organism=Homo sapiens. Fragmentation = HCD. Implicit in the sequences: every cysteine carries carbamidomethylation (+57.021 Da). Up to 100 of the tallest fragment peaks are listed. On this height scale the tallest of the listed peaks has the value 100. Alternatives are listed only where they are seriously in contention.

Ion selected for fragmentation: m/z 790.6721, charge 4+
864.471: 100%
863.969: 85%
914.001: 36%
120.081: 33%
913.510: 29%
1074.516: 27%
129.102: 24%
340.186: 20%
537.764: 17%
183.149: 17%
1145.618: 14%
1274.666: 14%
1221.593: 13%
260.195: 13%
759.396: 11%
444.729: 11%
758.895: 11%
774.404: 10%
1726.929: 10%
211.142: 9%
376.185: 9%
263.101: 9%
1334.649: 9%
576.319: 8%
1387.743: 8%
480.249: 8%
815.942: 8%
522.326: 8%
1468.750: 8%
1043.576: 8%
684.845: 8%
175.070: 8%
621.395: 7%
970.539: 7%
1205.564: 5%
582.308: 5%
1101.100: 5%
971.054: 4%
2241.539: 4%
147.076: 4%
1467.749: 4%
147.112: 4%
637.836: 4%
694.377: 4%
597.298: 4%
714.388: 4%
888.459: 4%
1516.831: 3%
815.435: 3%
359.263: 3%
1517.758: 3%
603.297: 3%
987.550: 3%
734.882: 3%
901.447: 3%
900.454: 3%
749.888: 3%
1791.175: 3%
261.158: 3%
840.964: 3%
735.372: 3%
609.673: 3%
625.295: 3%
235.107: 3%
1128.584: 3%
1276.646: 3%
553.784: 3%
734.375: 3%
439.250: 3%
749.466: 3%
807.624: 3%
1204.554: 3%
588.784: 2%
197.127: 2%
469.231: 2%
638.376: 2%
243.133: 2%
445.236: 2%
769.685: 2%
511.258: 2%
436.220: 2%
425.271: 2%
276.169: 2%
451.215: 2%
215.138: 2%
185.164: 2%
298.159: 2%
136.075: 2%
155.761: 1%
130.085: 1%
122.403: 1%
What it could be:
* SSFKPINNADFIVPIEIEGTTHQVYVLK	0.99
PTMs: none
Molecular formula: C146H227N35O43
Precursor error: -1.9 ppm
Bonds covered: 20 of 27
Protein: Carboxy-terminal domain RNA polymerase II polypeptide A small phosphatase 2 (CTDSP2, O14595)
Protein's organism: Homo sapiens
Observed mass: 3158.659 Da
Order taken from the database: F3-N7, G19-T20, T21-H22
Marked peaks: y1 147.112, y2 260.195, y3 359.263, y4 522.326, y5 621.395, y6 749.466, y8 987.550, y10 1145.618, y11 1274.666, y11 2+ 637.836, y12 1387.743, y12 2+ 694.377, y13 2+ 758.895, y14 2+ 815.435, y15 1726.929, y15 2+ 863.969, y15 3+ 576.319, y16 2+ 913.510, y18 2+ 1043.576, y19 2+ 1101.100, b2 175.070, b7 774.404, b8 888.459, b8 2+ 444.729, b9 2+ 480.249, b10 1074.516, b10 2+ 537.764, b11 1221.593, b12 1334.649, y1-H2O 129.102, y1-NH3 130.085, y8-NH3 970.539, y10-NH3 1128.584, y13-H2O 2+ 749.888, b8-NH3 2+ 436.220, b11-NH3 1204.554, a2 147.076, int. PI-CO 183.149, int. VP 197.127, int. PI 211.142, int. IE-CO 215.138, int. SF 235.107, int. IE 243.133, int. FI 261.158, int. DF 263.101, int. FK 276.169, int. PIE 340.186, int. DFI 376.185, int. VPIE 439.250, int. PIEIE 582.308, F immonium 120.081, Y immonium 136.075, y13 2+ iso1 759.396, y15 2+ iso1 864.471